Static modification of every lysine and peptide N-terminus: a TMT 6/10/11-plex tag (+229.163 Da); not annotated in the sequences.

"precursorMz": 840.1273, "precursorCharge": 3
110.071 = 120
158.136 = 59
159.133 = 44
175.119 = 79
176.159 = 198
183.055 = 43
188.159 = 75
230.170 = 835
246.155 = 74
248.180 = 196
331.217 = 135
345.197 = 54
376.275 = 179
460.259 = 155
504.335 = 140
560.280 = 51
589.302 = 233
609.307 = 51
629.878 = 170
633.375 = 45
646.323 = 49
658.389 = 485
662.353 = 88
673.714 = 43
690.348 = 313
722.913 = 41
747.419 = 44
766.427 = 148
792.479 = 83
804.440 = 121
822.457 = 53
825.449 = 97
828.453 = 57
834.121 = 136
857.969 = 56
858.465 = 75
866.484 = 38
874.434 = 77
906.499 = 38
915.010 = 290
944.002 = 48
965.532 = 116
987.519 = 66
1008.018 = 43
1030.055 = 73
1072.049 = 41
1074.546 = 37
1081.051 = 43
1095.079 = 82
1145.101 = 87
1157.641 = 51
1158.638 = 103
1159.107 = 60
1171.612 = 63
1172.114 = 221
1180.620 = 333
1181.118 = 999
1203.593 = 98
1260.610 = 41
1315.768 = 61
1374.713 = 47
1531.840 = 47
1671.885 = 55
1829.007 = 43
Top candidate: TEETPSISEGPKGNEQK
Assignment confidence: 0.99
Mods: only the fixed ones; Calculated mass: 2517.3531 Da; Precursor mass error: +2.8 ppm; Intensity explained: 56%; Bonds covered: 15 of 16; Neutral mass: 2517.360 Da; Peptide ends: one end was not made by the enzyme; Stretches of unproven order: P11-K12
Peak annotations:
110.071 = 120 "?"
158.136 = 59 "?"
159.133 = 44 "?"
175.119 = 79 "?"
176.159 = 198 "?"
183.055 = 43 "?"
188.159 = 75 "?"
230.170 = 835 "tag ion"
246.155 = 74 "?"
248.180 = 196 "?"
331.217 = 135 "b1"
345.197 = 54 "?"
376.275 = 179 "y1"
460.259 = 155 "b2"
504.335 = 140 "y2"
560.280 = 51 "?"
589.302 = 233 "b3"
609.307 = 51 "?"
629.878 = 170 "y7++"
633.375 = 45 "y3"
646.323 = 49 "?"
658.389 = 485 "y8++"
662.353 = 88 "a4"
673.714 = 43 "?"
690.348 = 313 "b4"
722.913 = 41 "y9++"
747.419 = 44 "y4"
766.427 = 148 "y10++"
792.479 = 83 "?"
804.440 = 121 "y5"
822.457 = 53 "?"
825.449 = 97 "?"
828.453 = 57 "?"
834.121 = 136 "precursor-H2O+++"
857.969 = 56 "b12++"
858.465 = 75 "b12++ isotope"
866.484 = 38 "y12++"
874.434 = 77 "b6"
906.499 = 38 "y13-NH3++"
915.010 = 290 "y13++"
944.002 = 48 "?"
965.532 = 116 "y14++"
987.519 = 66 "b7"
1008.018 = 43 "b15++"
1030.055 = 73 "y15++"
1072.049 = 41 "b16++"
1074.546 = 37 "b8"
1081.051 = 43 "?"
1095.079 = 82 "?"
1145.101 = 87 "?"
1157.641 = 51 "?"
1158.638 = 103 "?"
1159.107 = 60 "?"
1171.612 = 63 "?"
1172.114 = 221 "?"
1180.620 = 333 "?"
1181.118 = 999 "?"
1203.593 = 98 "b9"
1260.610 = 41 "b10"
1315.768 = 61 "y8"
1374.713 = 47 "?"
1531.840 = 47 "y10"
1671.885 = 55 "?"
1829.007 = 43 "y13"

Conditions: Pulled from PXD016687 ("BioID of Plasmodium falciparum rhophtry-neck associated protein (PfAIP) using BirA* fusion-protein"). The analysed material came from Plasmodium falciparum. Sample conditions: material: schizont-infected erythrocytes; genotype: PfAIP-2xFKBP-GFP with mCherry-FRB-BirA* ligase; extract: streptavidin enrichment of biotinylated proteins; method: TMT labelling, nanoLC-MS/MS Q Exactive Plus, positive DDA; mixed samples: rapalog-treated and untreated. Proteolysis was carried out with trypsin.